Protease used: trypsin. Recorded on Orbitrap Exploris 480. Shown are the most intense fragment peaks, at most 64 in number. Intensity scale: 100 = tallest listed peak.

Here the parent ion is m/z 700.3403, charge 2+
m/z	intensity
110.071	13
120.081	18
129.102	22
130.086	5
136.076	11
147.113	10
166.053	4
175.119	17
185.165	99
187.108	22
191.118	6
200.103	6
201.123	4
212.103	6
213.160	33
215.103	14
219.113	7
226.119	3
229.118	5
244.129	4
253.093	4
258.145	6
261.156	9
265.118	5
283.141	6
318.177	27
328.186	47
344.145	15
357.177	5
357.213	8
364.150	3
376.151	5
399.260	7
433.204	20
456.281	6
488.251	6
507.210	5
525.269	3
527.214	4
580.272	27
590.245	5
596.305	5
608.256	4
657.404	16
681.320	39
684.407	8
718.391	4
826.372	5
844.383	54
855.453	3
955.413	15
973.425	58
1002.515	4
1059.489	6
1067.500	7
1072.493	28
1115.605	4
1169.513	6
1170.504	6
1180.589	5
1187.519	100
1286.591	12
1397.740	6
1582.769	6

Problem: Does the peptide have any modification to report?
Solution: The answer is no.

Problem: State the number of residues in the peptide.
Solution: The peptide is 12 residues long.

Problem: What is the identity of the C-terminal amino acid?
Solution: It is lysine (K).

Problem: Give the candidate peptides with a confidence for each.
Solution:
#1 LVDVEYTFDGNK	0.99

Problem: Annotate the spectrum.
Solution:
147.113 y1
261.156 y2
318.177 y3
433.204 y4
580.272 y5
681.320 y6
844.383 y7
973.425 y8
1072.493 y9
1187.519 y10
1286.591 y11
213.160 b2
328.186 b3
129.102 y1-H2O
130.086 y1-NH3
244.129 y2-NH3
826.372 y7-H2O
955.413 y8-H2O
1169.513 y10-H2O
1170.504 y10-NH3
185.165 a2
187.108 internal VD-CO
201.123 internal VE-CO
215.103 internal VD
229.118 internal VE
265.118 internal YT
344.145 internal DVE
364.150 internal TFD
507.210 internal DVEY
527.214 internal YTFD
120.081 immonium F
136.076 immonium Y

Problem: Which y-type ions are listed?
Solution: y1, y2, y3, y4, y5, y6, y7, y8, y9, y10 and y11.

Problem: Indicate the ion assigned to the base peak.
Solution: Ion y10 is the peak at m/z 1187.519: the last 10 residues (DVEYTFDGNK), charge 1+.

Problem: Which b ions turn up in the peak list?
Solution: b2 and b3.

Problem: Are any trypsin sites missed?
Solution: The peptide contains none.